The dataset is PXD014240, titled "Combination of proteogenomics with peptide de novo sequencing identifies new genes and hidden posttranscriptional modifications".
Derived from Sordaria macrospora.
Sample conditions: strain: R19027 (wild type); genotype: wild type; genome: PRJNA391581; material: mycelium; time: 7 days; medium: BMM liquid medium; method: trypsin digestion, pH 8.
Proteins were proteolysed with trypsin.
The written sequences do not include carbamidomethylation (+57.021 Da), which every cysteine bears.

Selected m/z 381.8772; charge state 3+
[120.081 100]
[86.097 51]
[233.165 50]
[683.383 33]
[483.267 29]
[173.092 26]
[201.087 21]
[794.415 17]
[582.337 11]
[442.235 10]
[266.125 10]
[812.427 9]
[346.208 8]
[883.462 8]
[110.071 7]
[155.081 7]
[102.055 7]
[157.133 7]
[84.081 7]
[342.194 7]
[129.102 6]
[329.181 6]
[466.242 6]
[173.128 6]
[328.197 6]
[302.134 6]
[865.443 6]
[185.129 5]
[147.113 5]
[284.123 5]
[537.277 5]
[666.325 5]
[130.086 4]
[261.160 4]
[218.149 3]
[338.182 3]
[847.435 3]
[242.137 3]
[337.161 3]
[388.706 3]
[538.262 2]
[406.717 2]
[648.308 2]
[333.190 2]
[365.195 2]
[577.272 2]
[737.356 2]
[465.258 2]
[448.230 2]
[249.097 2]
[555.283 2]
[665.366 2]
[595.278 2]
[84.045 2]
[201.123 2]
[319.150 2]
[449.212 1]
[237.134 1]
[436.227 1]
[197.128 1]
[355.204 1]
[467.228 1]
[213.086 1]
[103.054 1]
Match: FIAETVHQAK [very high]
Mods: none; Chemical formula: C52H82N14O15; Share of listed intensity explained: 89%; Bonds covered: 8 of 9; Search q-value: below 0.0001; Source protein: Glutathione reductase (SMACR_04094, A0A8S8ZM05); Order not fixed by the main ion series: F1-I2
Fragment ions:
- 84.045: Imm-E-H2O
- 84.081: Imm-K-NH3
- 86.097: Imm-L/I
- 102.055: Imm-E
- 110.071: Imm-H
- 120.081: Imm-F
- 129.102: y1-H2O
- 130.086: y1-NH3
- 147.113: y1
- 157.133: int IA-CO
- 173.092: int AE-CO
- 185.129: int IA
- 201.087: int AE
- 201.123: y2-NH3
- 218.149: y2
- 233.165: a2
- 237.134: int VH
- 242.137: y4++
- 261.160: b2
- 266.125: int HQ
- 284.123: int AET-H2O
- 302.134: int AET
- 328.197: y3-H2O
- 329.181: y3-NH3
- 333.190: y6-H2O++
- 337.161: int HQA
- 338.182: int TVH
- 342.194: y6++
- 346.208: y3
- 365.195: int VHQ
- 406.717: y7++
- 436.227: int VHQA
- 442.235: y8++
- 465.258: y4-H2O
- 466.242: y4-NH3
- 483.267: y4
- 582.337: y5
- 665.366: y6-H2O
- 683.383: y6
- 794.415: y7-H2O
- 812.427: y7
- 883.462: y8